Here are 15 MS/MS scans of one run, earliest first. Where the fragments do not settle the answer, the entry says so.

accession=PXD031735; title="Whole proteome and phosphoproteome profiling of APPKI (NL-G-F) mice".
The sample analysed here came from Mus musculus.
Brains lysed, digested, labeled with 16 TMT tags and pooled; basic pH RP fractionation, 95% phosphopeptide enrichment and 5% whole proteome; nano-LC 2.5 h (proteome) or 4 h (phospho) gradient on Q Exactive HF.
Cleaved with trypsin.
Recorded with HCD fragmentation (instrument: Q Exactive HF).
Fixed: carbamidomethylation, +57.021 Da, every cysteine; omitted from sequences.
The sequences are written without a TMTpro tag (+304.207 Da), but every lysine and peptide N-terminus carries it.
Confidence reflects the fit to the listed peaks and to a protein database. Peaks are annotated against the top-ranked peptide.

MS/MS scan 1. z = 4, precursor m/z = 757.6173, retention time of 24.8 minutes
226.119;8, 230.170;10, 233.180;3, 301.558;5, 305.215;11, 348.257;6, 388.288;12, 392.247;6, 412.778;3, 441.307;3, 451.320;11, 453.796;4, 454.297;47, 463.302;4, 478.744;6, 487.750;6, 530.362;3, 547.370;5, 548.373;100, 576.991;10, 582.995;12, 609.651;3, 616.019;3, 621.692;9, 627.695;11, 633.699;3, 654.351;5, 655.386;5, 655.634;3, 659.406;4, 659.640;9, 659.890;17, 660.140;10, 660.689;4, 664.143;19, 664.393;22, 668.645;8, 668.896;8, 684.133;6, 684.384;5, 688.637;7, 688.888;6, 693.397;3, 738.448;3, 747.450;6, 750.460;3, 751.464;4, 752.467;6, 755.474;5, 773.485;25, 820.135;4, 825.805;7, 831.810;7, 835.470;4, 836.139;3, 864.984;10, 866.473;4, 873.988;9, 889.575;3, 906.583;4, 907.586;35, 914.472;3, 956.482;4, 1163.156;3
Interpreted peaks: no assignments
Possible identities: no reliable match

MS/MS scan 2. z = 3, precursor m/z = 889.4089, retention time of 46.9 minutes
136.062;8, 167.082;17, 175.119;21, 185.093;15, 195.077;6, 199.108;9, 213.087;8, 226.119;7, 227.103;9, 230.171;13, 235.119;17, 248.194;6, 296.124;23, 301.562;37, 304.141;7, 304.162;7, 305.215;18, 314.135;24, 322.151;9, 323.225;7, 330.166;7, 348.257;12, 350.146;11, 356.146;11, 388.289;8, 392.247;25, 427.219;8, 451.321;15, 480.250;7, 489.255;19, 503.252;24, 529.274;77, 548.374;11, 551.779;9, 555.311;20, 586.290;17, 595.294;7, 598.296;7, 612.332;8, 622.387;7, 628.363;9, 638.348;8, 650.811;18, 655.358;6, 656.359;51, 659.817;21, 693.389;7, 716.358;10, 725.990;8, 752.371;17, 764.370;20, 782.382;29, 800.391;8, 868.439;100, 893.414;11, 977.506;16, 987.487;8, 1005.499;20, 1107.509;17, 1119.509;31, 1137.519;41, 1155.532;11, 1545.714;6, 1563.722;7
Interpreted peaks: 175.119: y1; 304.162: y2; 529.274: y4; 392.247: b1; 555.311: b2; 656.359: b3; 868.439: b5; 1005.499: b6; 503.252: b6^2+; 551.779: b7^2+; 595.294: b8^2+; 659.817: b9^2+; 716.358: b10^2+; 598.296: y5-H3PO4; 782.382: y7-H3PO4; 1137.519: y10-H3PO4; 1563.722: y14-H3PO4; 638.348: b3-H2O; 987.487: b6-H2O; 586.290: b8-H2O^2+; 650.811: b9-H2O^2+; 628.363: a3; 977.506: a6; 167.082: int(PS-H2O); 185.093: int(PS); 199.108: int(TP); 213.087: int(PD); 226.119: int(PQ); 227.103: int(PE); 235.119: int(HP); 296.124: int(TPD-H2O); 304.141: int(HPS-H2O); 314.135: int(TPD); 322.151: int(HPS); 330.166: int(SEL); 350.146: int(PDH); 356.146: int(PEE); 427.219: int(PSEL); 305.215: cleaved tag
Possible identities:
1. SYTPDHPSELPEEPSS[Phospho]PQER - strong, 95%
Modifications: phosphorylation on S16 | Order not fixed by the main ion series: P4-D5, P11-S16, P17-Q18

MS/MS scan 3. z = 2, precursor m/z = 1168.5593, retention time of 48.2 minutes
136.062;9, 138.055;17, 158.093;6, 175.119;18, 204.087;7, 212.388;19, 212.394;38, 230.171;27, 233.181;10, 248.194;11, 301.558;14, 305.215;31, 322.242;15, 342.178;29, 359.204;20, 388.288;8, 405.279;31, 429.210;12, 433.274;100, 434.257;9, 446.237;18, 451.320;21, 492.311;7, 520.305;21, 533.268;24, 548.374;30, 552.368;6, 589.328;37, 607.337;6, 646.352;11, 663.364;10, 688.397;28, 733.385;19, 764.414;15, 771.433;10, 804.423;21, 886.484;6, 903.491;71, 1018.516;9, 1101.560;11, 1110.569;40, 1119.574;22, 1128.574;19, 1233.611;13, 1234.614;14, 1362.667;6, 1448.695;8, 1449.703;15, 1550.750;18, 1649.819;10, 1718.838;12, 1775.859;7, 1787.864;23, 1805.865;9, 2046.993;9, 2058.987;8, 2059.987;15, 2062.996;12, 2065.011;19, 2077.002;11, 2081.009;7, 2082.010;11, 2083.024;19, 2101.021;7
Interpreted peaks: 175.119: y1; 359.204: y3; 446.237: y4; 533.268: y5; 646.352: y6; 733.385: y7; 804.423: y8; 903.491: y9; 1018.516: y10; 1233.611: y12; 1448.695: y14; 433.274: b1; 520.305: b2; 607.337: b3; 158.093: y1-NH3; 342.178: y3-NH3; 429.210: y4-NH3; 1128.574: y11-H2O; 589.328: b3-H2O; 688.397: b4-H2O; 405.279: a1; 492.311: a2; 305.215: cleaved tag; 1234.614: y12 isotope; 1449.703: y14 isotope
Possible identities:
1. QSSVT[Phospho]SQSQDVASLSSPSR at M+1 - weak, 55%
2. QSS[Phospho]VTSQSQDVASLSSPSR at M+1 - very weak, 25%
3. QSSVT[Phospho]SQ[Deamidated]SQDVASLSSPSR - very weak, 15%

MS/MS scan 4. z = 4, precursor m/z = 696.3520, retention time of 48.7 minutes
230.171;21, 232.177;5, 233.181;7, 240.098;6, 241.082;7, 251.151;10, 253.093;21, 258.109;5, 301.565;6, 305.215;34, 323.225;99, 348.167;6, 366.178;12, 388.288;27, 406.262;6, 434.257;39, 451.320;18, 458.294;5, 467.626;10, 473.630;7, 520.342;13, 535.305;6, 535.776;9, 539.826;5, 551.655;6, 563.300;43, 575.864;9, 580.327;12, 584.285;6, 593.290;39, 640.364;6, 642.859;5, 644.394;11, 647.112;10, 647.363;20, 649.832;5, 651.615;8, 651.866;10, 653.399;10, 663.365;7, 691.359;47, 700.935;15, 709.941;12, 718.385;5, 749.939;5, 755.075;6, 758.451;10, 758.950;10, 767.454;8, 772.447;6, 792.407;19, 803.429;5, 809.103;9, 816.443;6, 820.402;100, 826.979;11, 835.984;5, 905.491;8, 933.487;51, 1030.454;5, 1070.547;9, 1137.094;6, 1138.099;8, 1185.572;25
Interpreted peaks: no assignments
Possible identities: not identified

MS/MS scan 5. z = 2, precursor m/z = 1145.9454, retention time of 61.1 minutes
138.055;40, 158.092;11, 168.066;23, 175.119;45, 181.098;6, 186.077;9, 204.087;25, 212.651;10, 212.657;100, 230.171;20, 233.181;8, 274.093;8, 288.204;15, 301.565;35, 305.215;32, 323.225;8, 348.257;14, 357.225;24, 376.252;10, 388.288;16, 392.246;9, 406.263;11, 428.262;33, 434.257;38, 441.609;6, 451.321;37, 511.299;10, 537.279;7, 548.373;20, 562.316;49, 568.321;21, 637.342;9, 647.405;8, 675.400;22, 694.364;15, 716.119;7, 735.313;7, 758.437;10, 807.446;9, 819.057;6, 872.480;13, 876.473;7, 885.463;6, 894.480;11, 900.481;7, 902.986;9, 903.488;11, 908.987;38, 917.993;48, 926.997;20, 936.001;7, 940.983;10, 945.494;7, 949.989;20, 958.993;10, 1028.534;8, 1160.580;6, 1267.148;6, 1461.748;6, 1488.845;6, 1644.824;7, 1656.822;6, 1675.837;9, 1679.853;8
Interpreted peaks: 175.119: y1; 288.204: y2; 434.257: b1; 562.316: b2; 675.400: b3; 158.092: y1-NH3; 357.225: y3-H3PO4; 428.262: y4-H3PO4; 758.437: b4-CH4SO; 872.480: b5-CH4SO; 406.263: a1; 647.405: a3; 305.215: cleaved tag
Possible identities:
1. EQLM[Oxidation]NS[Phospho]S[Phospho]LGS[Phospho]GTAS[Phospho]LR - very weak, 30%
2. EQLM[Oxidation]NS[Phospho]SLGS[Phospho]GT[Phospho]AS[Phospho]LR - very weak, 25%
3. EQLM[Oxidation]NS[Phospho]S[Phospho]LGSGT[Phospho]AS[Phospho]LR - very weak, 20%
4. EQLM[Oxidation]NSS[Phospho]LGS[Phospho]GT[Phospho]AS[Phospho]LR - very weak, 10%

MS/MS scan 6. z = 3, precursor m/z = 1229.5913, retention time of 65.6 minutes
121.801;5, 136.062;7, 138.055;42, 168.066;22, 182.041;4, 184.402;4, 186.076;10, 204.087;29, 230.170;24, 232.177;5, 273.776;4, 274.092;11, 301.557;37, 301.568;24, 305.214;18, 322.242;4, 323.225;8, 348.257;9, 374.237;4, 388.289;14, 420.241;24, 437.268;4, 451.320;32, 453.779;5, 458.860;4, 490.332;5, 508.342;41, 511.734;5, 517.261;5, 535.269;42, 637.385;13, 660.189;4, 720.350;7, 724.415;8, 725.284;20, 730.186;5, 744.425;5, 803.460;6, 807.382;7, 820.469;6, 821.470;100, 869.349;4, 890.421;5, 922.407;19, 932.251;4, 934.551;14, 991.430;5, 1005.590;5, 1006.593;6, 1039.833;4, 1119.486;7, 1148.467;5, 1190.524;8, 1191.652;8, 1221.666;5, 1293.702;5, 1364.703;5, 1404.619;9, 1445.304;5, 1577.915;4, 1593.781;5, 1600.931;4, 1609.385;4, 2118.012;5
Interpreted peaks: 451.320: y1; 508.342: y2; 637.385: y3; 724.415: y4; 821.470: y5; 934.551: y6; 1005.590: y7; 1221.666: y9; 420.241: b1; 535.269: b2; 720.350: b4; 807.382: b5; 922.407: b6; 490.332: y2-H2O; 803.460: y5-H2O; 517.261: b2-H2O; 991.430: b7-H3PO4; 1119.486: b8-H3PO4; 1190.524: b9-H3PO4; 1404.619: b11-H3PO4; 305.214: cleaved tag; 1006.593: y7 isotope
Possible identities:
1. DDGQSDS[Phospho]QAVDGDGKTEASEALPSEGK at M+1 - very strong, 98%
Modifications: phosphorylation on S7 | Order not fixed by the main ion series: G3-Q4, S7-A18, S19-E20

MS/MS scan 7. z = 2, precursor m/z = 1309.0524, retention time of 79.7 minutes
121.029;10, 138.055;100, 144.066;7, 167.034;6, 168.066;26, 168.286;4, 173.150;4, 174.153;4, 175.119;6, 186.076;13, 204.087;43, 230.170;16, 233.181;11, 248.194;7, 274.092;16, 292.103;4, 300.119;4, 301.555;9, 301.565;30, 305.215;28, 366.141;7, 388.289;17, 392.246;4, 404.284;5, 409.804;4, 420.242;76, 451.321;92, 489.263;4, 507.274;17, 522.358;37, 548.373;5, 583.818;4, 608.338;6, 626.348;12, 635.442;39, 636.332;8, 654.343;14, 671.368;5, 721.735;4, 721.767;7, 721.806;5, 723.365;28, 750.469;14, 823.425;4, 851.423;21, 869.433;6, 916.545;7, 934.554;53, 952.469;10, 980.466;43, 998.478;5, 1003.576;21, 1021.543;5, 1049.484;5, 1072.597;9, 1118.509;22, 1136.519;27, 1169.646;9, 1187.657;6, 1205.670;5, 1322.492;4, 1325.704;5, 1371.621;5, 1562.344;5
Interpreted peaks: 451.321: y1; 522.358: y2; 635.442: y3; 750.469: y4; 934.554: y6; 420.242: b1; 507.274: b2; 654.343: b3; 869.433: b5; 998.478: b6; 916.545: y6-H2O; 1003.576: y7-H3PO4; 1187.657: y9-H3PO4; 489.263: b2-H2O; 636.332: b3-H2O; 723.365: b4-H2O; 851.423: b5-H2O; 980.466: b6-H2O; 392.246: a1; 626.348: a3; 300.119: int(PSD); 305.215: cleaved tag
Possible identities:
1. DSFSQES[Phospho]S[Phospho]PSS[Phospho]PSDLAK - strong, 85%
2. DSFS[Phospho]QESS[Phospho]PSS[Phospho]PSDLAK - very weak, 5%
Modifications: phosphorylation on S7, phosphorylation on S8 and phosphorylation on S11 | Order not fixed by the main ion series: S4-Q5, S7-S11, P12-S13

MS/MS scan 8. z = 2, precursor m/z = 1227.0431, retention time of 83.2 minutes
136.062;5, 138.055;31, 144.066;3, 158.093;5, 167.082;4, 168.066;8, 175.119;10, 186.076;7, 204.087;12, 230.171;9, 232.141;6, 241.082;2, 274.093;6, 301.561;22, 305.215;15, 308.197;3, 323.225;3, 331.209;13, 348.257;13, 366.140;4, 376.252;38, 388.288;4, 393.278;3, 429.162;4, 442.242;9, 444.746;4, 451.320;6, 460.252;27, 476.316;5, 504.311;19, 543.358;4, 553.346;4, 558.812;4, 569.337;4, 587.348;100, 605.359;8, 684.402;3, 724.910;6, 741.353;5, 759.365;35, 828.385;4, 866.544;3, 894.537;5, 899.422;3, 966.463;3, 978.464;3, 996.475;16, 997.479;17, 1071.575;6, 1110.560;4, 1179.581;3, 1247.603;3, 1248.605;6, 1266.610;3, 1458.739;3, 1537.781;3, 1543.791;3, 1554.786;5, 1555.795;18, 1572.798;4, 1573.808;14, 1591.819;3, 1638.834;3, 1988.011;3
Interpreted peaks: 175.119: y1; 232.141: y2; 331.209: y3; 460.252: y4; 759.365: y7; 376.252: b1; 504.311: b2; 158.093: y1-NH3; 442.242: y4-H2O; 741.353: y7-H2O; 828.385: y8-H3PO4; 899.422: y9-H3PO4; 996.475: y10-H3PO4; 587.348: b3-H3PO4; 684.402: b4-H3PO4; 894.537: b6-H3PO4; 348.257: a1; 476.316: a2; 308.197: int(PPI); 429.162: int(PSDE); 305.215: cleaved tag; 997.479: y10-H3PO4 isotope
Possible identities:
1. AQT[Phospho]PPISS[Phospho]LPAS[Phospho]PSDEVGR - weak, 45%
2. AQT[Phospho]PPIS[Phospho]SLPAS[Phospho]PSDEVGR - weak, 40%
3. AQTPPIS[Phospho]S[Phospho]LPAS[Phospho]PSDEVGR - very weak, 15%

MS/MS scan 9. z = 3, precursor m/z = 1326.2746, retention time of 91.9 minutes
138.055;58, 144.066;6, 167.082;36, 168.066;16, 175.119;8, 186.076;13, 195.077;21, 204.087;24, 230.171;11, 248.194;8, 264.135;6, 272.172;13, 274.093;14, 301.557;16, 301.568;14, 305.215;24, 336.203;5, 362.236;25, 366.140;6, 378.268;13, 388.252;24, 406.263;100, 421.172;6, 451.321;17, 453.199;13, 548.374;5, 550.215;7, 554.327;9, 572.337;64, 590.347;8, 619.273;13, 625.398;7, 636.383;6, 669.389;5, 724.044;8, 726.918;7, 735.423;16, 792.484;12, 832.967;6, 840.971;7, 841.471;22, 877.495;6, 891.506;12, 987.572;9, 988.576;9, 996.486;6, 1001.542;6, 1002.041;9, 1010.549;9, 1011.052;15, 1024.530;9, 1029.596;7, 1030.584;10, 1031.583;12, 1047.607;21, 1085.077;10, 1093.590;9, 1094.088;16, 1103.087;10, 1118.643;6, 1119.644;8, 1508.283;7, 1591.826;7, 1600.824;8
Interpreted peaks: 175.119: y1; 272.172: y2; 792.484: y7; 1047.607: y10; 1118.643: y11; 735.423: y14^2+; 840.971: y16^2+; 406.263: b1; 1029.596: y10-H2O; 1030.584: y10-NH3; 572.337: b3-H3PO4; 669.389: b4-H3PO4; 1024.530: b7-H3PO4; 378.268: a1; 453.199: int(PPEE); 305.215: cleaved tag; 1031.583: y10-NH3 isotope
Possible identities:
1. TPS[Phospho]PPEEPS[Phospho]PLPS[Phospho]PTAS[Phospho]PNHTLAPASPAPVRPR - weak, 50%
2. TPS[Phospho]PPEEPS[Phospho]PLPS[Phospho]PT[Phospho]ASPNHTLAPASPAPVRPR - very weak, 10%
3. TPS[Phospho]PPEEPS[Phospho]PLPSPT[Phospho]AS[Phospho]PNHTLAPASPAPVRPR - very weak, 10%
4. TPS[Phospho]PPEEPSPLPS[Phospho]PT[Phospho]AS[Phospho]PNHTLAPASPAPVRPR - very weak, 10%

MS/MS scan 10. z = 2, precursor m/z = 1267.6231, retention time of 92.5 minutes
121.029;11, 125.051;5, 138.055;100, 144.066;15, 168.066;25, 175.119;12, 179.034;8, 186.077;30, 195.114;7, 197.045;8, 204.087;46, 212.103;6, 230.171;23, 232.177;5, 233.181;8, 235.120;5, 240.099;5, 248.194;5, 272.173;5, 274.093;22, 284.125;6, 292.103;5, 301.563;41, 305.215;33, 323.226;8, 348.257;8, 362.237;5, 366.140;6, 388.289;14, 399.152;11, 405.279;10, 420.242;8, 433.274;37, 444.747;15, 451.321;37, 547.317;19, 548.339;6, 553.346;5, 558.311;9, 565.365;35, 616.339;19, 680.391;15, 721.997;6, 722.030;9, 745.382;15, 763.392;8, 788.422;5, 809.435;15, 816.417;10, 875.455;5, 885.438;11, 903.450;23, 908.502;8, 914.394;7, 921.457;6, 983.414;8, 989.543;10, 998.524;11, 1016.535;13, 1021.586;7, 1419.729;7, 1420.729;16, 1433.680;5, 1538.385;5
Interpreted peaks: 451.321: y1; 565.365: y2; 680.391: y3; 809.435: y4; 908.502: y5; 1021.586: y6; 1419.729: y10; 433.274: b1; 547.317: b2; 914.394: b5; 548.339: y2-NH3; 616.339: b3-H3PO4; 745.382: b4-H3PO4; 816.417: b5-H3PO4; 903.450: b6-H3PO4; 983.414: b6-H2O; 1016.535: b7-H3PO4; 405.279: a1; 284.125: int(PGE); 399.152: int(PGED); 305.215: cleaved tag; 1420.729: y10 isotope
Possible identities:
1. QNS[Phospho]EASLPGEDIVEDNK at M+1 - very strong, 98%
Modifications: phosphorylation on S3 | Order not fixed by the main ion series: S3-A5, S6-L7, P8-D11

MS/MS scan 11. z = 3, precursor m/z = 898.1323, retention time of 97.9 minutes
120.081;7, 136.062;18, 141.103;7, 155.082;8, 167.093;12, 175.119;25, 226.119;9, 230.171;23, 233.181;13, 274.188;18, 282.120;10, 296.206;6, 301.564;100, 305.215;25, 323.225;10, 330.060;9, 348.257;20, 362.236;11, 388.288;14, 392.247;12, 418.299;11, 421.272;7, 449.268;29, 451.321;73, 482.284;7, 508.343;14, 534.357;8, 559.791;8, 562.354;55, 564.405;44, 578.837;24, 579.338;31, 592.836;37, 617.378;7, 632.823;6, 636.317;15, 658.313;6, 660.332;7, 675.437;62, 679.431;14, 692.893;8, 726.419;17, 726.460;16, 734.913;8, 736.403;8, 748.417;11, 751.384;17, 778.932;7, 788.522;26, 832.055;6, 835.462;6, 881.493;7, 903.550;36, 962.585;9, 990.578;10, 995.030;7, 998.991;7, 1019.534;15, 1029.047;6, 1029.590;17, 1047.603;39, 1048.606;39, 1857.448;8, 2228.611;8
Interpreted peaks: 451.321: y1; 564.405: y2; 679.431: y3; 881.493: y5; 362.236: b1; 449.268: b2; 562.354: b3; 675.437: b4; 788.522: b5; 903.550: b6; 990.578: b7; 1047.603: b8; 592.836: b9^2+; 692.893: b11^2+; 778.932: b13^2+; 1029.590: b8-H2O; 421.272: a2; 534.357: a3; 962.585: a7; 282.120: int(SGH); 305.215: cleaved tag; 1048.606: b8 isotope
Possible identities:
1. GSIILDSGHLSTASS[Phospho]SDDLK at M+1 - weak, 60%
2. GSIILDSGHLSTAS[Phospho]SSDDLK at M+1 - very weak, 35%

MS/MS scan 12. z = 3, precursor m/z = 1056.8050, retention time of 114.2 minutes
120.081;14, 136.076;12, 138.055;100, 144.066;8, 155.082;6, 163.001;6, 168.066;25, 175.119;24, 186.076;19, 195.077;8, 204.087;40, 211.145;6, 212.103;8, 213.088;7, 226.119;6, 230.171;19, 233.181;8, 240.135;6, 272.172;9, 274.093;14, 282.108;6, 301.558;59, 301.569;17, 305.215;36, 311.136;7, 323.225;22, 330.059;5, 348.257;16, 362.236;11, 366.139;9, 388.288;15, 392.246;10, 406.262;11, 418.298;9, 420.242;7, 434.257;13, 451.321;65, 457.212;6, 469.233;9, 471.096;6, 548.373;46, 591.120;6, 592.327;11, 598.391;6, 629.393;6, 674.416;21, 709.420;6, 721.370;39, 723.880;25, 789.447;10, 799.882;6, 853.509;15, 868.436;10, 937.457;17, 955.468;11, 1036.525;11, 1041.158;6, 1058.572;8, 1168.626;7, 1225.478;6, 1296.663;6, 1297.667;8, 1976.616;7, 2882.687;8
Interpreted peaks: 451.321: y1; 548.373: y2; 434.257: b1; 592.327: b3; 721.370: b4; 868.436: b5; 955.468: b6; 1296.663: b9; 674.416: y4-H3PO4; 937.457: b6-H2O; 1036.525: b7-H2O; 406.262: a1; 120.081: Imm-F; 136.076: Imm-Y; 305.215: cleaved tag; 1297.667: b9 isotope
Possible identities:
1. ESAEFSVLEYSEM[Oxidation]GSS[Phospho]FNGS[Phospho]PK at M+2 - very weak, 25%
2. ESAEFSVLEYSEM[Oxidation]GS[Phospho]SFNGS[Phospho]PK at M+2 - very weak, 25%
3. ESAEFSVLEYS[Phospho]EM[Oxidation]GSSFNGS[Phospho]PK at M+2 - very weak, 10%
4. ESAEFSVLEY[Phospho]SEM[Oxidation]GSSFNGS[Phospho]PK at M+2 - very weak, 10%

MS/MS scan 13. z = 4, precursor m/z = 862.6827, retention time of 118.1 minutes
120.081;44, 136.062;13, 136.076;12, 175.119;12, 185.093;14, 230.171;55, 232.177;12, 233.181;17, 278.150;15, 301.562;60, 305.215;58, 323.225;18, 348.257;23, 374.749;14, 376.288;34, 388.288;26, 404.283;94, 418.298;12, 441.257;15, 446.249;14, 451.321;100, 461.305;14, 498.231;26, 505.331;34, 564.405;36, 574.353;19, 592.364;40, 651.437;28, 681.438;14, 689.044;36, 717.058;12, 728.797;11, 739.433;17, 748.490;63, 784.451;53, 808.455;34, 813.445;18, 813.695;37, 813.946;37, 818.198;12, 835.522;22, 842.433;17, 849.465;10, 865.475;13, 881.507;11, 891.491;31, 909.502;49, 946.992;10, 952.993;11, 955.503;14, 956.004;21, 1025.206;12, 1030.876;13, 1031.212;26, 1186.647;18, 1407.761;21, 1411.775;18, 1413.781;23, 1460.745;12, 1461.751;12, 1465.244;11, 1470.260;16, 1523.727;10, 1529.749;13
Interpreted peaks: 451.321: y1; 564.405: y2; 651.437: y3; 748.490: y4; 374.749: y4^2+; 835.522: y5; 784.451: y11^2+; 689.044: y15^3+; 404.283: b1; 505.331: b2; 592.364: b3; 739.433: b4; 574.353: b3-H2O; 808.455: b5-H3PO4; 376.288: a1; 185.093: int(SP); 498.231: int(PERN[Deamidated]); 120.081: Imm-F; 305.215: cleaved tag
Possible identities:
1. VTSFS[Phospho]T[Phospho]PPTPERN[Deamidated]NRPAFFSPSLK at M+1 - weak, 45%
2. VTSFS[Phospho]TPPT[Phospho]PERNNRPAFFSPSLK at M+2 - very weak, 20%
3. VTSFST[Phospho]PPT[Phospho]PERNNRPAFFSPSLK at M+2 - very weak, 15%
4. VTSFS[Phospho]T[Phospho]PPTPERNN[Deamidated]RPAFFSPSLK at M+1 - very weak, 5%

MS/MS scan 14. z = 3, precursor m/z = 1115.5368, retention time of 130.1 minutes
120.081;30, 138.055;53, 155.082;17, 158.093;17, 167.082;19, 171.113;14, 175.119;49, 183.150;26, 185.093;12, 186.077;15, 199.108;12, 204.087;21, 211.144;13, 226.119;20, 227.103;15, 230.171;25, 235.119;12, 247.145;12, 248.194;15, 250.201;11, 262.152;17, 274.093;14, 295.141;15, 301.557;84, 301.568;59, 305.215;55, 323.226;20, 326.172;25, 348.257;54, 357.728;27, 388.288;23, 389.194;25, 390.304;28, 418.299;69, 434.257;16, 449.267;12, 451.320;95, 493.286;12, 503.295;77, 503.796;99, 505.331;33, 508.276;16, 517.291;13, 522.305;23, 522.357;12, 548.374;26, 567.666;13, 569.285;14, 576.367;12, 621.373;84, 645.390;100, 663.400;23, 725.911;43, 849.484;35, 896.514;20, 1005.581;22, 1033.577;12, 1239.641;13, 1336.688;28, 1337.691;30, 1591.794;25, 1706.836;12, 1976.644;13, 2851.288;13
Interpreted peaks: 175.119: y1; 262.152: y2; 522.305: y4; 621.373: y5; 849.484: y7; 1239.641: y10; 1336.688: y11; 418.299: b1; 505.331: b2; 576.367: b3; 158.093: y1-NH3; 645.390: b4-H3PO4; 896.514: b7-H3PO4; 1033.577: b8-H3PO4; 517.291: b8-H3PO4^2+; 390.304: a1; 548.374: a3; 326.172: int(PID); 389.194: int(PPGH); 120.081: Imm-F; 305.215: cleaved tag; 1337.691: y11 isotope
Possible identities:
1. LSAS[Phospho]PPGHPTPIDGGAS[Phospho]PQFDLDVFISR at M+2 - weak, 60%
2. LSAS[Phospho]PPGHPT[Phospho]PIDGGASPQFDLDVFISR at M+2 - very weak, 30%

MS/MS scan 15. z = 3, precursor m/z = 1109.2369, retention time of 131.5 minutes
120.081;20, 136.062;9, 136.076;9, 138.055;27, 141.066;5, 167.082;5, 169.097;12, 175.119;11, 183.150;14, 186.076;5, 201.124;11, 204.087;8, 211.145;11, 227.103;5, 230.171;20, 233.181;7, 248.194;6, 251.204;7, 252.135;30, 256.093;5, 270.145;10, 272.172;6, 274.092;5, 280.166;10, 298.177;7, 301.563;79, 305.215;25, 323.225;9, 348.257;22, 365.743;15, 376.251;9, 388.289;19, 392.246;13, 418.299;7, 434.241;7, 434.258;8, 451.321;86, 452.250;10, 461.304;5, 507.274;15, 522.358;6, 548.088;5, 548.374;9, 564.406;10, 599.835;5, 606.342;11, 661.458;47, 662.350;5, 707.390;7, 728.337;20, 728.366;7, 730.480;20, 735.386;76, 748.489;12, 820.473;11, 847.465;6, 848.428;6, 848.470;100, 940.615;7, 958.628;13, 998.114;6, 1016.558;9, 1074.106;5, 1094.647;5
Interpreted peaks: 451.321: y1; 564.406: y2; 661.458: y3; 748.489: y4; 958.628: y6; 392.246: b1; 507.274: b2; 606.342: b3; 735.386: b4; 848.470: b5; 1016.558: b7; 730.480: y4-H2O; 365.743: y4-H2O^2+; 940.615: y6-H2O; 707.390: a4; 820.473: a5; 169.097: int(PA); 183.150: int(IP-CO); 201.124: int(VT); 211.145: int(IP); 280.166: int(PLS-H2O); 298.177: int(PLS); 120.081: Imm-F; 305.215: cleaved tag
Possible identities:
1. SDVEIPAT[Phospho]VTAFSFEDDSAPLSPLK at M+1 - moderate, 70%
2. SDVEIPATVTAFSFEDDS[Phospho]APLSPLK at M+1 - very weak, 5%
3. SDVEIPATVT[Phospho]AFSFEDDSAPLSPLK at M+1 - very weak, 5%
4. SDVEIPATVTAFS[Phospho]FEDDSAPLSPLK at M+1 - very weak, 5%